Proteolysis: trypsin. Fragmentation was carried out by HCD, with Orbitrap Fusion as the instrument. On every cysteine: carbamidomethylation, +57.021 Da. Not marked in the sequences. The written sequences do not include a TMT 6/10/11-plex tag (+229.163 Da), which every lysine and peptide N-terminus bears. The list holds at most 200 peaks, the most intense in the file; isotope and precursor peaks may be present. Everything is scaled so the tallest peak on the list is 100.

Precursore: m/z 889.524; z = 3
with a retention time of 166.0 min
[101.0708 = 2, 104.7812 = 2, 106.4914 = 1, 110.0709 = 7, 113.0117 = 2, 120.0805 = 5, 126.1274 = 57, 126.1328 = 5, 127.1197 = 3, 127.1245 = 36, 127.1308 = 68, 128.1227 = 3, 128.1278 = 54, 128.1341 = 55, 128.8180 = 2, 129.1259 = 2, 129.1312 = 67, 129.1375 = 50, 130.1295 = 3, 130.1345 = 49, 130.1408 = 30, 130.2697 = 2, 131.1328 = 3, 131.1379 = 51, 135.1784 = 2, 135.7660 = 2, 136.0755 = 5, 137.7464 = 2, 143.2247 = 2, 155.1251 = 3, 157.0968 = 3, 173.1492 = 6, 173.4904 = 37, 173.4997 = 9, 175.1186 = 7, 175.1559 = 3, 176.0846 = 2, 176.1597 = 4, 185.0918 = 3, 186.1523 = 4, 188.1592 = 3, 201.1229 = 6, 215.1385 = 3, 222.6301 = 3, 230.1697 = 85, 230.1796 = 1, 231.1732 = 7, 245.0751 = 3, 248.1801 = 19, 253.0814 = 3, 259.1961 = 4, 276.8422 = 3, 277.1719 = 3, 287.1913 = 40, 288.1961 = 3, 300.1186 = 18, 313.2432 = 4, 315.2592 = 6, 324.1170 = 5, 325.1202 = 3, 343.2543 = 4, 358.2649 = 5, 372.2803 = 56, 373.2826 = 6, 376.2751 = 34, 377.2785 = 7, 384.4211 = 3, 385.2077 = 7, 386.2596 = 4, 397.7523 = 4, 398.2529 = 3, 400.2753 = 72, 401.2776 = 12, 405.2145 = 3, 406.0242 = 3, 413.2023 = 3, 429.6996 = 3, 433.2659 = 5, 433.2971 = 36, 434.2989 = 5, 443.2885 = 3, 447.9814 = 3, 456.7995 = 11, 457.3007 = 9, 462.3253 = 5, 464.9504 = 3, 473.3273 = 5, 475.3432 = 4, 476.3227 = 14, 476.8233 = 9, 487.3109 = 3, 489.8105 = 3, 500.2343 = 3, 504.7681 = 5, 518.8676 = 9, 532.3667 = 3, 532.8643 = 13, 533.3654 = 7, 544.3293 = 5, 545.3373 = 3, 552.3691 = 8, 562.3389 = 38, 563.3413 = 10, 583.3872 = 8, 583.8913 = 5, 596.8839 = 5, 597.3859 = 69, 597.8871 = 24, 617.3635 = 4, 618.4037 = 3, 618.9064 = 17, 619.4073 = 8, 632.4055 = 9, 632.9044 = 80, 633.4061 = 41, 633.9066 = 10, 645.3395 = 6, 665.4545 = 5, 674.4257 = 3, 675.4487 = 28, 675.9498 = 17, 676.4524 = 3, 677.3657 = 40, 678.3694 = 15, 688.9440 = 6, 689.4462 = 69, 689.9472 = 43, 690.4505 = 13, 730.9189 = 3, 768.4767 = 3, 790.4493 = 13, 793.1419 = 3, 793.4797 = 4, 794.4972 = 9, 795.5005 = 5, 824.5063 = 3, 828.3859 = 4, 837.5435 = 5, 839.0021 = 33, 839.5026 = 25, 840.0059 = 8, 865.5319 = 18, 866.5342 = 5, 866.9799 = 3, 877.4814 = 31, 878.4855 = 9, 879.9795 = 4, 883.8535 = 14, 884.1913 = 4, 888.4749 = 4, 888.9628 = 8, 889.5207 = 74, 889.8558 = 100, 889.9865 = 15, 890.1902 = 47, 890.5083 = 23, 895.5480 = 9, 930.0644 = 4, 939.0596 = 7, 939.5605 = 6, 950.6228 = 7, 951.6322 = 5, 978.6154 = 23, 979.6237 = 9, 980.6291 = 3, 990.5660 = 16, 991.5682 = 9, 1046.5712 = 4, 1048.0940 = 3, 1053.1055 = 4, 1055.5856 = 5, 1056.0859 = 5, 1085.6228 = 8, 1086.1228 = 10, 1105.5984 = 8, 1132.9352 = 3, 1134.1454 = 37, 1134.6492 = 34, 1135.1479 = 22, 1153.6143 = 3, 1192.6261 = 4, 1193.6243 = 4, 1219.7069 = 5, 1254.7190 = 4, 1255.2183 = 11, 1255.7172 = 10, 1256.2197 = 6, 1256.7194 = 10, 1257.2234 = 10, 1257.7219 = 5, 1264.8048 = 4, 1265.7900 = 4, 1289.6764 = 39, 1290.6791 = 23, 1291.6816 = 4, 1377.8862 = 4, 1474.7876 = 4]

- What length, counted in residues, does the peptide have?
  Its length is 19 residues.

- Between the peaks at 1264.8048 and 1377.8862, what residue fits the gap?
  The residue matching the gap of 113.0814 is leucine or isoleucine (L/I), residue mass 113.0841.

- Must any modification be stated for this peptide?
  No, none to report.

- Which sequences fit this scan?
  GIPPKIEALPSDISIDEGK, probability 99%

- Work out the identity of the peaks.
  126.1274,reporter ion
126.1328,reporter ion
127.1197,reporter ion
127.1245,reporter ion
127.1308,reporter ion
128.1227,reporter ion
128.1278,reporter ion
128.1341,reporter ion
129.1259,reporter ion
129.1312,reporter ion
129.1375,reporter ion
130.1295,reporter ion
130.1345,reporter ion
130.1408,reporter ion
131.1328,reporter ion
131.1379,reporter ion
157.0968,int PS-CO
185.0918,int PS
201.1229,int IS
230.1697,whole tag
231.1732,whole tag isotope
245.0751,int DE
259.1961,a1
287.1913,b1
288.1961,b1 isotope
300.1186,int PSD
358.2649,y1-H2O
372.2803,a2
373.2826,a2 isotope
376.2751,y1
377.2785,y1 isotope
400.2753,b2
401.2776,b2 isotope
413.2023,int LPSD
433.2971,y2
434.2989,y2 isotope
476.3227,b5^2+
476.8233,b5^2+ isotope
500.2343,int PSDIS
532.8643,b6^2+
533.3654,b6^2+ isotope
544.3293,y3-H2O
545.3373,y3-H2O isotope
552.3691,int PPK
562.3389,y3
563.3413,y3 isotope
597.3859,b7^2+
597.8871,b7^2+ isotope
632.9044,b8^2+
633.4061,b8^2+ isotope
633.9066,b8^2+ 2nd isotope
645.3395,y10^2+
665.4545,int IPPK
677.3657,y4
678.3694,y4 isotope
689.4462,b9^2+
689.9472,b9^2+ isotope
690.4505,b9^2+ 2nd isotope
768.4767,int PKIEA
790.4493,y5
794.4972,int PPKIE
795.5005,int PPKIE isotope
839.0021,b12^2+
839.5026,b12^2+ isotope
840.0059,b12^2+ 2nd isotope
865.5319,int PPKIEA
866.5342,int PPKIEA isotope
877.4814,y6
878.4855,y6 isotope
883.8535,p-NH3^3+
884.1913,p-NH3^3+ isotope
889.5207,p^3+
889.8558,p^3+ isotope
890.1902,p^3+ 2nd isotope
895.5480,b13^2+
939.0596,b14^2+
939.5605,b14^2+ isotope
990.5660,y7
991.5682,y7 isotope
1053.1055,b16^2+
1085.6228,y16^2+
1086.1228,y16^2+ isotope
1105.5984,y8
1134.1454,y17^2+
1134.6492,y17^2+ isotope
1135.1479,y17^2+ 2nd isotope
1192.6261,y9
1193.6243,y9 isotope
1264.8048,b8
1289.6764,y10
1290.6791,y10 isotope
1291.6816,y10 2nd isotope
1377.8862,b9

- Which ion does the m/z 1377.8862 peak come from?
  You are looking at b9 at m/z 1377.8862, which corresponds to the first 9 residues (GIPPKIEAL), charge 1+.